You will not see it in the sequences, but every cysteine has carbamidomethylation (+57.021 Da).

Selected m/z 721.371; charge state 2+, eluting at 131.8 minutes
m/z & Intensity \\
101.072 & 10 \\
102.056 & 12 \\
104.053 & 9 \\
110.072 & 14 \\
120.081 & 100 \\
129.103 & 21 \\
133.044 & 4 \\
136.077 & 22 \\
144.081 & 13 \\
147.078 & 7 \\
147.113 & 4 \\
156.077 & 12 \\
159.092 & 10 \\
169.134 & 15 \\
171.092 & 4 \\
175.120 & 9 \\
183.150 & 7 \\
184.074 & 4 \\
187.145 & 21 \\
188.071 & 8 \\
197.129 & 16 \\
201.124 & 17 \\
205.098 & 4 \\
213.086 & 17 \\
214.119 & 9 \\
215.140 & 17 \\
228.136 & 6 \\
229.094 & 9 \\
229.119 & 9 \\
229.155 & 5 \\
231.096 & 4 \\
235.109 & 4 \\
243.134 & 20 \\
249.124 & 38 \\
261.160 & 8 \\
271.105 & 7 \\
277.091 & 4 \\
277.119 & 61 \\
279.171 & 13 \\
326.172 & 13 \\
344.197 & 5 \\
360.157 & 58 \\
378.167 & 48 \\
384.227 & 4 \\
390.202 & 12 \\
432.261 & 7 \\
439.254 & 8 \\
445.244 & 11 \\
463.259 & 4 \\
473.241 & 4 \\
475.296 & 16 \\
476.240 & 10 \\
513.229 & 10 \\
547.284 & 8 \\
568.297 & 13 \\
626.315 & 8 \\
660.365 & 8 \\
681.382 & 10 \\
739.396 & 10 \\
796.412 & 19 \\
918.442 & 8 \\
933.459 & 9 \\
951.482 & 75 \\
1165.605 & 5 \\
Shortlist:
  FETIPDLLELDH: secure
Modifications: none
Formula: C66H100N14O22
Theoretical neutral mass: 1440.7137 Da
Share of listed intensity explained: 68%
Bond coverage: 8 of 11
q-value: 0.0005
Protein match: UTP--glucose-1-phosphate uridylyltransferase (NEMVEDRAFT_v1g178554, A7RIW3)
Location: 438-449
Cleavage: one end was not made by the enzyme
Order not fixed by the main ion series: F1-E2, P5-D6, E9-L10
Assignments: 102.06 immonium E; 110.07 immonium H; 120.08 immonium F; 156.08 y1; 187.15 TI-CO internal; 197.13 TI-H2O internal; 201.12 DL-CO internal; 213.09 PD internal; 215.14 TI internal; 229.12 DL internal; 231.10 ET internal; 243.13 LE internal; 249.12 a2; 271.11 y2; 277.12 b2; 326.17 IPD internal; 360.16 b3-H2O; 378.17 b3; 439.25 IPDL internal; 473.24 b4-H2O; 476.24 y8++; 513.23 y4; 568.30 PDLLE internal; 626.32 y5; 681.38 PDLLEL internal; 739.40 y6; 933.46 y8-H2O; 951.48 y8; 1165.61 y10

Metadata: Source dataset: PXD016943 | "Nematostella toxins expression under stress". Sampled organism(s): Nematostella vectensis. Sample conditions: material: whole polyps (3 females pooled); strain: North Carolina population; treatment: control (20 °C, normal conditions). Protease for the digest: trypsin. Instrument and fragmentation method: Q Exactive, HCD.